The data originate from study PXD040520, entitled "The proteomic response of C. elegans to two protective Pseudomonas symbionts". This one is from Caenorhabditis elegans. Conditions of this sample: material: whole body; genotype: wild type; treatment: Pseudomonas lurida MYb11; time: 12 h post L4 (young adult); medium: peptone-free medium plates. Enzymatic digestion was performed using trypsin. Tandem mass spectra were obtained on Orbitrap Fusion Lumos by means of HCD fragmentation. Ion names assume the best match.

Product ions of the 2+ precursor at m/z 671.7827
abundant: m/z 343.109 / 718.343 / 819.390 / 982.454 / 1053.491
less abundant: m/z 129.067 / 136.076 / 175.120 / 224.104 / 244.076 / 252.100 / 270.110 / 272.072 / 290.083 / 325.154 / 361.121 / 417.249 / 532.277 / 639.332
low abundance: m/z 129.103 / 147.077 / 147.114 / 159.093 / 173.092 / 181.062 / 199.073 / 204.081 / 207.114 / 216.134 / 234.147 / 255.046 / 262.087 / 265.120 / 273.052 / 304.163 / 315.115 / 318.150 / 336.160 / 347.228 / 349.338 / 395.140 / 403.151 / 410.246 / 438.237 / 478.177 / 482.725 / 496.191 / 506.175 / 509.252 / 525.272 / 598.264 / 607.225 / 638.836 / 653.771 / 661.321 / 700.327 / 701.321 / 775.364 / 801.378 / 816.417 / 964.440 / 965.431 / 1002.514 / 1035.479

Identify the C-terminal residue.
It is arginine (R).

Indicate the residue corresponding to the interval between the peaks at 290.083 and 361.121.
The residue matching the gap of 71.038 is alanine (A), residue mass 71.037.

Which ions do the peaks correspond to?
y1 175.12 | y2 304.16 | y3 417.25 | y4 532.28 | y5 661.32 | y6 718.34 | y7 819.39 | y8 982.45 | y9 1053.49 | b2 290.08 | b3 361.12 | y6-H2O 700.33 | y6-NH3 701.32 | y7-H2O 801.38 | y8-H2O 964.44 | y8-NH3 965.43 | y8-H2O^2+ 482.73 | y9-H2O 1035.48 | y10-H2O^2+ 598.26 | b2-H2O 272.07 | b3-H2O 343.11 | b4-H2O 506.18 | b5-H2O 607.23 | a2 262.09 | int. YT 265.12 | int. AYT-H2O 318.15 | int. AYT 336.16 | int. C(+57.02)AY 395.14 | int. TGED 403.15 | int. C(+57.02)AYT 496.19 | Y immonium 136.08

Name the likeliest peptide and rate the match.
  EC(+57.02)AYTGEDIER (99%)